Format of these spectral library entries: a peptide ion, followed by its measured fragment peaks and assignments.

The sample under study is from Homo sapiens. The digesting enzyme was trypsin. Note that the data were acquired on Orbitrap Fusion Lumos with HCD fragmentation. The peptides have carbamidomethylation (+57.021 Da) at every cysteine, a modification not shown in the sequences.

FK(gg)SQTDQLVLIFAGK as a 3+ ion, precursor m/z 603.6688
169.133 19
175.118 6
178.217 100
182.697 7
185.164 9 internal-LV-CO
197.128 16
204.134 15 y2
213.160 11 internal-LV
216.098 6 internal-SQ
227.174 8 internal-LI
250.290 8
261.590 7
271.141 13
275.172 29 y3
279.347 6
312.156 7
326.171 21
390.215 18 b2
402.190 14 b6-H2O 2+
410.705 8
411.196 8 b6 2+
411.690 7
422.240 48 y4
440.732 9
466.713 10 b7-NH3 2+
475.220 14 b7 2+
514.298 21
531.760 10 b8 2+
535.324 37 y5
605.304 8 b4
648.408 71 y6
747.477 73 y7
819.434 8
821.380 20 b6
860.553 23 y8
880.456 51
931.427 9 b7-H2O
932.419 17 b7-NH3
949.441 41 b7
988.602 8 y9
1009.500 11
1062.518 19 b8
Probability: 99%

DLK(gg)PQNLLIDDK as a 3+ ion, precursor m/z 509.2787
129.102 31 y1-H2O
130.086 14 y1-NH3
134.968 5
136.075 14
147.112 29 y1
154.892 6
173.128 61
175.119 8
178.210 35
184.003 7
199.181 18 internal-LL-CO
200.139 9
201.123 97 a2
217.081 8
226.118 28 internal-PQ
227.175 14 internal-LL
229.118 16 b2
243.145 8
244.128 9 y2-H2O
246.179 8
262.140 98 y2
290.570 7
298.137 7
323.135 7
340.162 31 internal-PQN
341.217 8 internal-NLL
361.197 8
377.167 59 y3
414.236 7
450.125 8
453.247 28 b3-H2O
457.229 9 internal-LIDD
471.257 62 b3
490.250 92 y4
503.913 7
519.779 10 y9-NH3 2+
520.280 10 y9-NH3 2+ M+1
521.318 10
528.293 22 y9 2+
539.321 20
582.305 14
589.310 22
590.303 9
603.337 100 y5
649.861 18
664.319 14
682.383 11
696.381 11
702.396 22
703.388 14
716.420 18 y6
717.395 7
793.395 10 b6-NH3
810.412 20 b6
811.421 26
830.460 26 y7
941.491 10 y8-NH3
997.507 12
1083.741 8
1112.526 11
1181.526 9
Probability: 99%